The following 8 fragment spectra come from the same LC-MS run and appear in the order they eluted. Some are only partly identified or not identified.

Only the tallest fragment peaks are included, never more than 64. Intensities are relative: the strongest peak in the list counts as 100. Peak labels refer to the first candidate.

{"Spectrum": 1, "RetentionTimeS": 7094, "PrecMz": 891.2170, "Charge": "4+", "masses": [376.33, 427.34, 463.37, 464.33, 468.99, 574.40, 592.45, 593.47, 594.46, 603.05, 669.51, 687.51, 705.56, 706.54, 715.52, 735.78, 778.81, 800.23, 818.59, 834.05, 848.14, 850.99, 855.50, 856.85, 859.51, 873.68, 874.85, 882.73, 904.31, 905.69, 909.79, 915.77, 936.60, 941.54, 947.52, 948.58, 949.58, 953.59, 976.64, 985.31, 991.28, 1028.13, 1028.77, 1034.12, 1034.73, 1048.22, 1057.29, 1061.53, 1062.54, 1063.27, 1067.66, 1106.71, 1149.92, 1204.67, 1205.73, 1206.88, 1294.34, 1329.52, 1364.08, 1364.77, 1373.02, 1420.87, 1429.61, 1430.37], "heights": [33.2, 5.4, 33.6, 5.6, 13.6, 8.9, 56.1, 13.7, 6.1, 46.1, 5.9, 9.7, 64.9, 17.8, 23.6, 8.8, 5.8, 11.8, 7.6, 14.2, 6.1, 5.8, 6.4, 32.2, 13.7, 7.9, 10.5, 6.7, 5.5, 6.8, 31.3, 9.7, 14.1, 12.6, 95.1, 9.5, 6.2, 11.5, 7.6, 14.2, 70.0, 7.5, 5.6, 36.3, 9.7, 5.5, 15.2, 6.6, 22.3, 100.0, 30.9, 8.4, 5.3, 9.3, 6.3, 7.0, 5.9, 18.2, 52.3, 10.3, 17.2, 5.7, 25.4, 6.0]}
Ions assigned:
* 376.33 = y1 +K(+229.16)
* 463.37 = y2 +S
* 592.45 = y3 +E
* 705.56 = y4 +L
* 818.59 = y5 +I
* 905.69 = y6 +S
* 976.64 = y7 +A
* 936.60 = b6
* 468.99 = b6++
* 1204.67 = b9 +PGN
* 603.05 = b9++
* 735.78 = b12++ +PPA
* 800.23 = b13++ +E
* 856.85 = b14++ +I
* 1062.54 = b18++
* 1149.92 = b20++ +SS
* 1206.88 = b21++ +N
* 1329.52 = b24++ +SSA
* 1373.02 = b25++ +S
* 1429.61 = b26++ +I
* 574.40 = y3-H2O
* 687.51 = y4-H2O
* 464.33 = y2 isotope
* 593.47 = y3 isotope
* 706.54 = y4 isotope
* 1205.73 = b9 isotope
Candidates, best first:
* TGQEYK(+229.16)PGNPPAEIGQNISSNSSASILESK(+229.16) (prob. 0.99)
PTMs: a TMT 6/10/11-plex tag on K6 and a TMT 6/10/11-plex tag on K30
Mass error: +0.7 ppm
Share of listed intensity explained: 42%
From protein: Bifunctional glutamate/proline--tRNA ligase (EPRS1, P07814)
Protein's organism: Homo sapiens

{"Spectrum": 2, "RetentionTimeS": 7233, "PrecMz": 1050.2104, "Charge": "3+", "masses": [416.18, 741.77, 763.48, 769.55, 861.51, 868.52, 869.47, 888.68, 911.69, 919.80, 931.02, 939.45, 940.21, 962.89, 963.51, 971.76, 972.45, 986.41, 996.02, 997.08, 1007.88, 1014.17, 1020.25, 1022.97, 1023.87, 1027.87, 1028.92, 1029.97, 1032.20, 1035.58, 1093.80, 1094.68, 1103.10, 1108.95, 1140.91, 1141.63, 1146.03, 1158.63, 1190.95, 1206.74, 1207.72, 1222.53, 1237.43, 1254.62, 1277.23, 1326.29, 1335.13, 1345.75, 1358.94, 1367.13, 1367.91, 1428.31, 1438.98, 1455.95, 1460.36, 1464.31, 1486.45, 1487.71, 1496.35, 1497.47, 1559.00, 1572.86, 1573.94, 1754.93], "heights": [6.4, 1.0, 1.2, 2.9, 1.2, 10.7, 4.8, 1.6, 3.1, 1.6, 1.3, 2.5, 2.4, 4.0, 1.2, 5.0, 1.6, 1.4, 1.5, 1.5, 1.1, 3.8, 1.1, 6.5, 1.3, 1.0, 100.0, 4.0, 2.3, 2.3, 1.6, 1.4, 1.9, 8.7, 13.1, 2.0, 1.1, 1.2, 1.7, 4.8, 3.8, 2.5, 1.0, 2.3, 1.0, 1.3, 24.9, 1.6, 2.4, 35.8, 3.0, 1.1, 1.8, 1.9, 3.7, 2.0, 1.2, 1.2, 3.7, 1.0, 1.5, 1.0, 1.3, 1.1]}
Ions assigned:
* 971.76 = y18++
* 1140.91 = y21++ +PQL
* 1254.62 = y24++ +GAV
* 1367.13 = y26++ +PQ
* 911.69 = y26+++
* 416.18 = b1 +(+229.16)-W
* 769.55 = b5
* 868.52 = b6 +V
* 1206.74 = b9 +PQL
* 1022.97 = b18++
* 939.45 = y8-H2O
* 869.47 = b6 isotope
* 1207.72 = b9 isotope
Candidates, best first:
* (+229.16)-WPQGAVPQLPPSAPATSEM(+15.99)TTTPERPR selected as M+1 (prob. 0.90)
PTMs: a TMT 6/10/11-plex tag on the N-terminus and oxidation on M19
Share of listed intensity explained: 32%
From protein: Multifunctional protein CAD (CAD, P27708)
Protein's organism: Homo sapiens

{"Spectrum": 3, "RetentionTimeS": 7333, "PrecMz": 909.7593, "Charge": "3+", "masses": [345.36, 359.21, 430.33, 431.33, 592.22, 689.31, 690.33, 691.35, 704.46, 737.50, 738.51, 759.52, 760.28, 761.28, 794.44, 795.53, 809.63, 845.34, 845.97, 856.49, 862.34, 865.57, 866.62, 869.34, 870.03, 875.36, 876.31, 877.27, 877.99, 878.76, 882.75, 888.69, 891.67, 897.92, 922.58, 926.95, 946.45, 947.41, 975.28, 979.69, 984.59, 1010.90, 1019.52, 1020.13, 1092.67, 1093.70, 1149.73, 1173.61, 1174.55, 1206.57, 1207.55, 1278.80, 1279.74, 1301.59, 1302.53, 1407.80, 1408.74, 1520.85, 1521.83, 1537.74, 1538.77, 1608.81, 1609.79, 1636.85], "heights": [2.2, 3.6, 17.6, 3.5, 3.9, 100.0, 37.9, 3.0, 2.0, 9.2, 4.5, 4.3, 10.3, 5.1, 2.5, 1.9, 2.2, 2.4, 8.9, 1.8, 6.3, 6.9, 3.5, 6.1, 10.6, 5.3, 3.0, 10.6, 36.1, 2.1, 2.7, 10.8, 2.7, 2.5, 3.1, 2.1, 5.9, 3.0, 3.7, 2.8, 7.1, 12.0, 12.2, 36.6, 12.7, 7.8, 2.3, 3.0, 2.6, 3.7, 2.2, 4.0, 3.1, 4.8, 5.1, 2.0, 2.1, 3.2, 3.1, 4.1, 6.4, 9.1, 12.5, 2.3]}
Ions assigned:
* 592.22 = y4
* 689.31 = y5 +P
* 345.36 = y5++
* 760.28 = y6 +A
* 875.36 = y7 +D
* 1206.57 = y10 +DSE
* 359.21 = b1 +(+229.16)-E
* 430.33 = b2 +A
* 737.50 = b5 +PPL
* 794.44 = b6 +G
* 865.57 = b7 +A
* 922.58 = b8 +G
* 979.69 = b9 +G
* 1092.67 = b10 +L
* 1149.73 = b11 +G
* 1278.80 = b12 +E
* 1407.80 = b13 +E
* 1520.85 = b14 +L
* 1019.52 = b19++
* 1301.59 = y11-H2O
* 1302.53 = y11-NH3
* 1010.90 = b19-H2O++ or b19-NH3++
* 431.33 = b2 isotope
* 690.33 = y5 isotope
* 738.51 = b5 isotope
* 761.28 = y6 isotope
* 866.62 = b7 isotope
* 876.31 = y7 isotope
* 1093.70 = b10 isotope
* 1207.55 = y10 isotope
* 1279.74 = b12 isotope
* 1408.74 = b13 isotope
* 1521.83 = b14 isotope
Candidates, best first:
* (+229.16)-EAPPLGAGGLGEELDSEDAPPC(+57.02)C(+57.02)R selected as M+1 (prob. 0.99)
PTMs: a TMT 6/10/11-plex tag on the N-terminus, carbamidomethylation on C22 and carbamidomethylation on C23
Share of listed intensity explained: 59%
From protein: Nuclear factor of activated T-cells, cytoplasmic 4 (NFATC4, Q14934)
Protein's organism: Homo sapiens

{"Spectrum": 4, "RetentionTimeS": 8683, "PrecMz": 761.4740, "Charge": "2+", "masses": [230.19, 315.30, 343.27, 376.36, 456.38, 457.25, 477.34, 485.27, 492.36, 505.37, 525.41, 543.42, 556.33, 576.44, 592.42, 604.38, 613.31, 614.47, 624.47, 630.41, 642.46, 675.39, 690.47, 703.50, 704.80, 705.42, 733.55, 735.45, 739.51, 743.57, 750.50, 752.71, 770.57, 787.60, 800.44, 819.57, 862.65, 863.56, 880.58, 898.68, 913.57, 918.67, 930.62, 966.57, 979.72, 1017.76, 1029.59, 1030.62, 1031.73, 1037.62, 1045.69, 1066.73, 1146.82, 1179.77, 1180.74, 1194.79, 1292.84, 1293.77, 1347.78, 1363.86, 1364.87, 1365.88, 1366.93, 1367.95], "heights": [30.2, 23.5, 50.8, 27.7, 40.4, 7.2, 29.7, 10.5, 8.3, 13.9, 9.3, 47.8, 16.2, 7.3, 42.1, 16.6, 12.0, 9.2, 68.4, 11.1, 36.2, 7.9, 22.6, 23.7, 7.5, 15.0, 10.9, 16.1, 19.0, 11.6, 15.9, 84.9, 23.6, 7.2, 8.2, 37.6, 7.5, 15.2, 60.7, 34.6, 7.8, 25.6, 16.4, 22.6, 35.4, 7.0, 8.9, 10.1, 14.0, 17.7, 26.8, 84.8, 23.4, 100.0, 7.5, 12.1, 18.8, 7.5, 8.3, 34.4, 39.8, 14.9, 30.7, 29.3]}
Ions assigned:
* 376.36 = y1 +K(+229.16)
* 477.34 = y2 +T
* 624.47 = y3 +F
* 880.58 = y5 +QQ
* 979.72 = y6 +V
* 1066.73 = y7 +S
* 1179.77 = y8 +L
* 343.27 = b1 +(+229.16)-I
* 456.38 = b2 +L
* 543.42 = b3 +S
* 642.46 = b4 +V
* 770.57 = b5 +Q
* 898.68 = b6 +Q
* 1045.69 = b7 +F
* 1146.82 = b8 +T
* 735.45 = y4-NH3
* 862.65 = y5-H2O
* 863.56 = y5-NH3
* 525.41 = b3-H2O
* 315.30 = a1
* 1017.76 = a7
* 752.71 = precursor-H2O++
* 457.25 = b2 isotope
* 1180.74 = y8 isotope
Candidates, best first:
* (+229.16)-ILSVQQFTK(+229.16) (prob. 0.99)
PTMs: a TMT 6/10/11-plex tag on the N-terminus and a TMT 6/10/11-plex tag on K9
Mass error: +0.2 ppm
Share of listed intensity explained: 56%
From protein: Multifunctional protein CAD (CAD, P27708)
Protein's organism: Homo sapiens
Peptide ends: one end was not made by the enzyme

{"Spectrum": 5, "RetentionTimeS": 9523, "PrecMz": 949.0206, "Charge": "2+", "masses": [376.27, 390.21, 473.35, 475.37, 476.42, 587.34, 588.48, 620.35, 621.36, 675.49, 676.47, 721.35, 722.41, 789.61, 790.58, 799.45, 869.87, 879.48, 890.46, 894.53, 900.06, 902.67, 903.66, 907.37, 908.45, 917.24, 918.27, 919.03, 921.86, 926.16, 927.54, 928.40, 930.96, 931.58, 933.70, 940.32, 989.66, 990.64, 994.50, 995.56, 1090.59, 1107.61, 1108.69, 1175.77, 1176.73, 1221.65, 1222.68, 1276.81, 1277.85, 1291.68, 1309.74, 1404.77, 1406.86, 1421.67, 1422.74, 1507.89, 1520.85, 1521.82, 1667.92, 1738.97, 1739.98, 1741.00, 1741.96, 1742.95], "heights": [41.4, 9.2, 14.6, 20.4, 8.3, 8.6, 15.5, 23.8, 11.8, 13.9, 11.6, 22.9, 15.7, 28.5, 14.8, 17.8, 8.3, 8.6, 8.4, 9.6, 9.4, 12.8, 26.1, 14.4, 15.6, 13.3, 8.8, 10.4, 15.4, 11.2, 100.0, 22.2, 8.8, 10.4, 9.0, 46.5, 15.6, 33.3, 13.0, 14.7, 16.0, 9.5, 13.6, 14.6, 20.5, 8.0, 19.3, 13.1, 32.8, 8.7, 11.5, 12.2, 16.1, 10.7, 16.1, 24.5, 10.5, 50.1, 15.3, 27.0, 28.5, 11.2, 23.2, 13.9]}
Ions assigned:
* 376.27 = y1 +K(+229.16)
* 475.37 = y2 +V
* 588.48 = y3 +L
* 675.49 = y4 +S
* 789.61 = y5 +N
* 902.67 = y6 +L
* 989.66 = y7 +S
* 1175.77 = y8 +W
* 1276.81 = y9 +T
* 390.21 = b1 +(+229.16)-C(+57.02)
* 620.35 = b3 +TE
* 721.35 = b4 +T
* 907.37 = b5 +W
* 994.50 = b6 +S
* 1107.61 = b7 +L
* 1221.65 = b8 +N
* 1421.67 = b10 +SL
* 1520.85 = b11 +V
* 473.35 = b2-H2O
* 1291.68 = b9-NH3
* 1404.77 = b10-NH3
* 879.48 = a5
* 476.42 = y2 isotope
* 621.36 = b3 isotope
* 790.58 = y5 isotope
Candidates, best first:
* (+229.16)-C(+57.02)TETWSLNSLVK(+229.16) selected as M+1 (prob. 0.98)
PTMs: a TMT 6/10/11-plex tag on the N-terminus, carbamidomethylation on C1 and a TMT 6/10/11-plex tag on K12
Share of listed intensity explained: 33%
From protein: Bifunctional 3'-5' exonuclease/ATP-dependent helicase WRN (WRN, Q14191)
Protein's organism: Homo sapiens

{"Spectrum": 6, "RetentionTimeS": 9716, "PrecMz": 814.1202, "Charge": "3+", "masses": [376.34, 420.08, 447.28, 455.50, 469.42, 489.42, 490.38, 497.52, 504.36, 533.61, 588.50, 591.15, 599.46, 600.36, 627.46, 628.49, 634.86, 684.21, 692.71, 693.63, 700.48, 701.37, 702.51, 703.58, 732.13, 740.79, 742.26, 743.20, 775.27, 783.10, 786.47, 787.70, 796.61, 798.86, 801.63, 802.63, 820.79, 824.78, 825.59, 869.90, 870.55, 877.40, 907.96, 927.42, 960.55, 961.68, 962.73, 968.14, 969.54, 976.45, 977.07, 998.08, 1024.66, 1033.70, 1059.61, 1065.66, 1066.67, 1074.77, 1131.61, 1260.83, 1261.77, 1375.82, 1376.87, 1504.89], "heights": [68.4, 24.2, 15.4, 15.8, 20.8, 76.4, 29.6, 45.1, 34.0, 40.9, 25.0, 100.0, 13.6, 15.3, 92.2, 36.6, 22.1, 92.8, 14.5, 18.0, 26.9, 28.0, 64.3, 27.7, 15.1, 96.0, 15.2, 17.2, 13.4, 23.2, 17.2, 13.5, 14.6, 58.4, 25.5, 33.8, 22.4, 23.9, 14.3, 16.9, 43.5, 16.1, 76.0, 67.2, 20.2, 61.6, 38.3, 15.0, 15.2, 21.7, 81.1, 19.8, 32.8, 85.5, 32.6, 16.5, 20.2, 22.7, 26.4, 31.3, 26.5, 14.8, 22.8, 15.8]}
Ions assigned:
* 376.34 = y1 +K(+229.16)
* 489.42 = y2 +L
* 588.50 = y3 +V
* 702.51 = y4 +N
* 801.63 = y5 +V
* 961.68 = y6 +C(+57.02)
* 1074.77 = y7 +I
* 1260.83 = y9 +GE
* 1375.82 = y10 +N(+0.98)
* 907.96 = y15++
* 627.46 = b3 +(+229.16)-IFH
* 420.08 = b5++ +PN
* 469.42 = b6++ +V
* 1065.66 = b8 +GA
* 533.61 = b8++
* 591.15 = b9++ +N(+0.98)
* 684.21 = b11++ +GE
* 740.79 = b12++ +I
* 820.79 = b13++ +C(+57.02)
* 869.90 = b14++ +V
* 927.42 = b15++ +N
* 599.46 = a3
* 976.45 = b16++ or y16++
* 628.49 = b3 isotope
* 703.58 = y4 isotope
* 962.73 = y6 isotope
* 1261.77 = y9 isotope
Candidates, best first:
* (+229.16)-IFHPNVGAN(+0.98)GEIC(+57.02)VNVLK(+229.16) (prob. 0.95)
PTMs: a TMT 6/10/11-plex tag on the N-terminus, deamidation on N9, carbamidomethylation on C13 and a TMT 6/10/11-plex tag on K18
Mass error: +1.5 ppm
Share of listed intensity explained: 56%
From protein: Ubiquitin-conjugating enzyme E2 S (UBE2S, Q16763)
Protein's organism: Homo sapiens

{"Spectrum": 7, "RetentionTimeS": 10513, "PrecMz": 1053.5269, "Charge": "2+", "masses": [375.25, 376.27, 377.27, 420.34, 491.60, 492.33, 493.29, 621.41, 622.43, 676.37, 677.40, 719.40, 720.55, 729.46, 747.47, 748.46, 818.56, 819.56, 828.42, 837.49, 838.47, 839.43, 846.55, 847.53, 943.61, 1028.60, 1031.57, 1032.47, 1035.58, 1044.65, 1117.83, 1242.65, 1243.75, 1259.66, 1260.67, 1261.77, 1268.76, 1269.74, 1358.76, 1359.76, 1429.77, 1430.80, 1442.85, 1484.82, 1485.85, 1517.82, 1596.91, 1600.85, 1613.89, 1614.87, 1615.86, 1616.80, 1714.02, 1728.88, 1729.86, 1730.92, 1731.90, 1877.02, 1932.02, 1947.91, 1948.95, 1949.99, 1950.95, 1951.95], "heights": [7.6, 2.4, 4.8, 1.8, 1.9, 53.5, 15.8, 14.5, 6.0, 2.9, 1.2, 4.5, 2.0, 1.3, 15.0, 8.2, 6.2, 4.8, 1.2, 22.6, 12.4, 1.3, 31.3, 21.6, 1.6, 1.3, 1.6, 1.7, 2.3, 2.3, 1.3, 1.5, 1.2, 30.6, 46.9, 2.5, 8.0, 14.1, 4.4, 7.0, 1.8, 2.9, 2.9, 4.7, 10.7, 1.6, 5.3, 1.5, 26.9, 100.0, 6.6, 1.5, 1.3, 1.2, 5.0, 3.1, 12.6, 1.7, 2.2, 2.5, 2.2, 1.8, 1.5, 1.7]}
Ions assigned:
* 375.25 = y3 +SLR
* 621.41 = y5 +MD
* 837.49 = y7 +TD
* 1259.66 = y11
* 1358.76 = y12 +V
* 1613.89 = y15 +PSA
* 377.27 = b1 +(+229.16)-F
* 492.33 = b2 +D
* 676.37 = b4 +PS
* 747.47 = b5 +A
* 846.55 = b6 +V
* 943.61 = b7 +P
* 1268.76 = b10 +LPD
* 1484.82 = b12 +TD
* 1615.86 = b13 +M
* 1730.92 = b14 +D
* 1031.57 = y9-H2O
* 1596.91 = y15-NH3
* 729.46 = b5-H2O
* 818.56 = a6
* 376.27 = y3 isotope
* 493.29 = b2 isotope
* 622.43 = y5 isotope
* 677.40 = b4 isotope
* 748.46 = b5 isotope
* 838.47 = y7 isotope
* 847.53 = b6 isotope
* 1616.80 = b13 isotope
Candidates, best first:
* (+229.16)-FDPSAVPLPDTDMDSLR selected as M+1 (prob. 0.99)
PTMs: a TMT 6/10/11-plex tag on the N-terminus
Share of listed intensity explained: 56%
From protein: tRNA (cytosine(72)-C(5))-methyltransferase NSUN6 (NSUN6, Q8TEA1)
Protein's organism: Homo sapiens

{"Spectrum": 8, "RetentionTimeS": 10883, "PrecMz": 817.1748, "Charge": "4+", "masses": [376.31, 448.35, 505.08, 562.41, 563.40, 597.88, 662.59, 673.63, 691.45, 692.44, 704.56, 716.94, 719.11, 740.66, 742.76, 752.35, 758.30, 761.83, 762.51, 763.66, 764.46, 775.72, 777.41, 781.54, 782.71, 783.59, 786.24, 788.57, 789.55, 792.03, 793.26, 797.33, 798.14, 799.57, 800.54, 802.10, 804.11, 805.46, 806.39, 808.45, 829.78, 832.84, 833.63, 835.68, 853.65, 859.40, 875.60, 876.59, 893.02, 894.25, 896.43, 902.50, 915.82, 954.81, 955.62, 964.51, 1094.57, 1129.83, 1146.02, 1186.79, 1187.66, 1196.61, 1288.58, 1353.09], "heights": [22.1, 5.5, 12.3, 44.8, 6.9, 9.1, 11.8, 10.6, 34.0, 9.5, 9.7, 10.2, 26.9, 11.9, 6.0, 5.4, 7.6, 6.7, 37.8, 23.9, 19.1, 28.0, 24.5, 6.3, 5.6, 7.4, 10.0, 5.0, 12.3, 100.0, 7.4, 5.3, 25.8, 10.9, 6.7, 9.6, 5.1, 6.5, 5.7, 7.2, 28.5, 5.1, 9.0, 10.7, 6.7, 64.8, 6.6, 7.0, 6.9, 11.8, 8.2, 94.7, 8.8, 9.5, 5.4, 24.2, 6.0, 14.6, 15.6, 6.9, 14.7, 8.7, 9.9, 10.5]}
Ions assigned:
* 376.31 = y1 +K(+229.16)
* 562.41 = y2 +W
* 691.45 = y3 +E
* 762.51 = y4 +A
* 875.60 = y5 +I
* 915.82 = y15++
* 1129.83 = y19++
* 448.35 = b6++
* 505.08 = b7++ +L
* 597.88 = b9++ +AD
* 662.59 = b10++ +E
* 719.11 = b11++ +L
* 775.72 = b12++ +I
* 832.84 = b13++ +N(+0.98)
* 876.59 = b14++ +S
* 716.94 = b18+++
* 1146.02 = b20++ +AA
* 798.14 = b21+++ +T
* 835.68 = b22+++ +I
* 1288.58 = b23++ +A
* 902.50 = b24+++ +E
* 740.66 = b19+++ or b5-H2O
* 859.40 = y14++ or b23+++
* 964.51 = b16-H2O++ or b25+++
* 563.40 = y2 isotope
* 692.44 = y3 isotope
* 763.66 = y4 isotope
Candidates, best first:
* (+229.16)-VDTVNHLADELIN(+0.98)SGHSDAATIAEWK(+229.16) (prob. 0.75)
* (+229.16)-VDTVN(+0.98)HLADELINSGHSDAATIAEWK(+229.16) (prob. 0.05)
Localization is not certain.
From protein: Spectrin beta chain, non-erythrocytic 1 (SPTBN1, Q01082)
Protein's organism: Homo sapiens

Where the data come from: Derived from Homo sapiens. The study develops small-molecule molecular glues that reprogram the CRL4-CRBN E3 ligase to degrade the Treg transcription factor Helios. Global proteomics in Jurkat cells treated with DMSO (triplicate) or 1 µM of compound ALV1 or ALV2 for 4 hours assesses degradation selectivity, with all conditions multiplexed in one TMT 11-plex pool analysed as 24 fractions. The sample: run type: fraction series; strain: Jurkat; material: cells; health: T-cell acute lymphoblastic leukemia cell line; time: 4 hours; tmt channels: vehicle (DMSO) x3, ALV1 1 µM, ALV2 1 µM; fraction: 14. Proteins were cut into peptides with trypsin. Tandem mass spectra were obtained on Orbitrap Fusion Lumos by means of CID fragmentation. Low-resolution MS/MS; allow 0.5 m/z on fragment masses.